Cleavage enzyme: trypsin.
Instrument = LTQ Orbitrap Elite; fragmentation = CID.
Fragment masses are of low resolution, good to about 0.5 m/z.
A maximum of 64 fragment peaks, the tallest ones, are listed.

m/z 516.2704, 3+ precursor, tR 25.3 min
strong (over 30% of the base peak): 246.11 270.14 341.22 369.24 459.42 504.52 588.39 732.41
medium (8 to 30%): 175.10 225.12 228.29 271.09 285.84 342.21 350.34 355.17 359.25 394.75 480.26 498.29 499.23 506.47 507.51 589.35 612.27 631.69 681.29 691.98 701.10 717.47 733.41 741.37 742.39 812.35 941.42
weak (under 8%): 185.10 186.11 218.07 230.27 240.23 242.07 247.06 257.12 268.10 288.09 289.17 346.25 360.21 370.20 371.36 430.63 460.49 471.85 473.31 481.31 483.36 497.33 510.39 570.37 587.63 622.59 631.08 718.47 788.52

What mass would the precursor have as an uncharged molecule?
The calculation (m/z − 1.00728) × 3 returns 1545.789 Da.

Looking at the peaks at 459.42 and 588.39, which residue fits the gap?
Between the peaks lies a gap of 128.97, matching glutamate (E), for which the residue mass is 129.04.

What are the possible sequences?
EGVSKEEAEEIKAK
Estimated probability: 99%

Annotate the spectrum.
218.07: y2, 346.25: y3, 459.42: y4, 230.27: y4++, 588.39: y5, 717.47: y6, 359.25: y6++, 788.52: y7, 394.75: y7++, 631.69: y11++, 681.29: y12++, 480.26: b9++, 701.10: b13++, 570.37: y5-H2O, 268.10: b3-H2O, 355.17: b4-H2O, 483.36: b5-H2O, 612.27: b6-H2O, 741.37: b7-H2O, 812.35: b8-H2O, 941.42: b9-H2O, 691.98: b13-H2O++, 460.49: y4 M+1, 589.35: y5 M+1, 718.47: y6 M+1, 742.39: b7-H2O M+1

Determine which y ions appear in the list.
y2, y3, y4, y5, y6, y7, y11 and y12.

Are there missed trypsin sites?
The sequence shows 2: after K5 and K12.

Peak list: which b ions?
b9 and b13.

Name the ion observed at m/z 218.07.
m/z 218.07 is labelled y2, which refers to the last 2 residues (AK), charge 1+.